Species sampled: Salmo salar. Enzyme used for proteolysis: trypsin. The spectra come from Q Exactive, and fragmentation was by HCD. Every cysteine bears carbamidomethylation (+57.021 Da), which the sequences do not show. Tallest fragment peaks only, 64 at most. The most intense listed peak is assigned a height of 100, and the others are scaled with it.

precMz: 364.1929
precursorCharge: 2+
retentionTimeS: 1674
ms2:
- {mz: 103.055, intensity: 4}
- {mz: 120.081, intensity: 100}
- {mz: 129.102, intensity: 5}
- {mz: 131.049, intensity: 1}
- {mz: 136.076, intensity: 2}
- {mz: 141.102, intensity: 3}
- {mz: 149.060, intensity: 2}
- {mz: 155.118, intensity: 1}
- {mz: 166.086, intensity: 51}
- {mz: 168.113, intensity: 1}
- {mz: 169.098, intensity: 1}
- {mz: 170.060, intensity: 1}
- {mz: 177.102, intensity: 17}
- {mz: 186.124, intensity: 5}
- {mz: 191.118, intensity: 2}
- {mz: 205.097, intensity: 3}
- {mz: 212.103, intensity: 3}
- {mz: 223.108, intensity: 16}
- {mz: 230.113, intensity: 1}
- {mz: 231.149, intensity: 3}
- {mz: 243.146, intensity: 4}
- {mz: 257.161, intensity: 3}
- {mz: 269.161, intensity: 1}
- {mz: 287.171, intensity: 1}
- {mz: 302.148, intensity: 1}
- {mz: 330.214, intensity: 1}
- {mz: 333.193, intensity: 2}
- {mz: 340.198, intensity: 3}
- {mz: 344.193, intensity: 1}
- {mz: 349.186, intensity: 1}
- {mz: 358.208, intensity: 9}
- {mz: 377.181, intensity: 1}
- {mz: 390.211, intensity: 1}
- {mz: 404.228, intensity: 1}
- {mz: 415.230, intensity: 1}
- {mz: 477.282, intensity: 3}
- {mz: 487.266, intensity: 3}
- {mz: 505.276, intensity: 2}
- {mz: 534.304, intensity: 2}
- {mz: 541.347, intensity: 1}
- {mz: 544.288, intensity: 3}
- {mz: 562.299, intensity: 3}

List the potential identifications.
KGTAFGF (prob. 98%)

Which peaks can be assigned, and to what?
{"120.081": "imm(F)", "166.086": "y1", "223.108": "y2", "358.208": "b4", "186.124": "b2", "544.288": "b6-H2O", "212.103": "internal-GTA-H2O", "562.299": "b6", "340.198": "b4-H2O", "205.097": "y2-H2O", "477.282": "a5", "487.266": "b5-H2O", "505.276": "b5", "534.304": "a6", "269.161": "b3-H2O", "168.113": "b2-H2O", "330.214": "a4", "287.171": "b3", "377.181": "internal-GTAF", "230.113": "internal-GTA", "169.098": "b2-NH3"}